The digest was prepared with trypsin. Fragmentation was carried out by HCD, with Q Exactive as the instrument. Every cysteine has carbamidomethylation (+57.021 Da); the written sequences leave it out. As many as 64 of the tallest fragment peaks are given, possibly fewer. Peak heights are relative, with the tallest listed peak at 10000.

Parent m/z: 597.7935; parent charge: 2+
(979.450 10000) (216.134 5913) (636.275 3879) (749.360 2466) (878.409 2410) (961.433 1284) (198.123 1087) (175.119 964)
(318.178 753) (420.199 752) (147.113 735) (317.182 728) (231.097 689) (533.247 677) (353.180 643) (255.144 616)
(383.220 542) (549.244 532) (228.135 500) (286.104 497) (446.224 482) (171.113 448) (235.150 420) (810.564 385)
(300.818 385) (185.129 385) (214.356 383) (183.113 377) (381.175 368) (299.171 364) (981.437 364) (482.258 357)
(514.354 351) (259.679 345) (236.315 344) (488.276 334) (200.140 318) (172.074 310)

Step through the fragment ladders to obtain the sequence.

The precursor m/z of 597.7935 at charge 2+ translates to a neutral mass of 1193.572 Da.

y series, read from the C-terminus, beginning at water plus a proton (19.018):
y1 175.119: +156.101 = R
y3 420.199: +245.080 = a gap that fits M + N (order open)
y4 549.244: +129.045 = E
y5 636.275: +87.031 = S
y6 749.360: +113.085 = L/I
y7 878.409: +129.049 = E
y8 979.450: +101.041 = T
Going from the last y ion to the whole peptide (MH+): 215.13 = a gap that fits K + S (order open)

The b series goes from the N-terminus, and its starting value is a proton (1.007):
b2 216.134: +215.127 = a gap that fits K + S (order open)
b3 317.182: +101.048 = T
b4 446.224: +129.042 = E

So far the sequence reads <gap 215.127>TELSE<gap 245.080>R, with masses in place of the unread parts. L stands for leucine or isoleucine, which have the same mass.

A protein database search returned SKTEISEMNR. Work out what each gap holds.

SK weighs 215.127, for the gap of 215.127.
MN weighs 245.083, for the gap of 245.080.
Calculated mass 1193.571 Da; observed 1193.572 Da.

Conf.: 0.99
Labelled peaks: 175.119 y1; 420.199 y3; 549.244 y4; 636.275 y5; 749.360 y6; 878.409 y7; 979.450 y8; 216.134 b2; 317.182 b3; 446.224 b4; 961.433 y8-H2O; 198.123 b2-H2O; 299.171 b3-H2O; 231.097 internal TE